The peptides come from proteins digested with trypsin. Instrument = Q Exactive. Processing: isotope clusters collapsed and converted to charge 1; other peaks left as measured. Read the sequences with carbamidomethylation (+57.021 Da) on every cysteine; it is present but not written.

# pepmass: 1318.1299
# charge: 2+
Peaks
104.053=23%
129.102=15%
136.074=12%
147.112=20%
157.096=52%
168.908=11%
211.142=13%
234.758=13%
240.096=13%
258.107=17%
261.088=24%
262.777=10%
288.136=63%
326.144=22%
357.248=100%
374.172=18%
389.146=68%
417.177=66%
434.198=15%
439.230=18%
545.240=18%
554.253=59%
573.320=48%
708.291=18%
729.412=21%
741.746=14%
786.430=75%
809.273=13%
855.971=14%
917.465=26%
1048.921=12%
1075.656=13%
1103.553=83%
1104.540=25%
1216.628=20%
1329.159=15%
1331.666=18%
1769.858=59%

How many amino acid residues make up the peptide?
Residues: 23.

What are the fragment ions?
357.248 y3; 1103.553 y10; 786.430 y8; 389.146 internal-MEQ; 417.177 b3; 288.136 b2; 554.253 internal-PNNID; 1769.858 y16; 157.096 b1; 573.320 y5; 917.465 y9; 261.088 internal-ME; 104.053 M immonium; 326.144 internal-PNN; 729.412 y7; 147.112 y1; 1216.628 y11; 708.291 b5; 545.240 b4; 439.230 internal-PNNI; 1331.666 y12; 258.107 internal-EQ; 129.102 a1; 211.142 internal-PL; 240.096 internal-EQ-H2O; 136.074 Y immonium

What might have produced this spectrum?
(+43.01)-LMEQYGTPNNIDIWMGGVSEPLK
Confidence: high

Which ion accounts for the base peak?
The peak at m/z 357.248 is y3: the last 3 residues (PLK), charge 1+.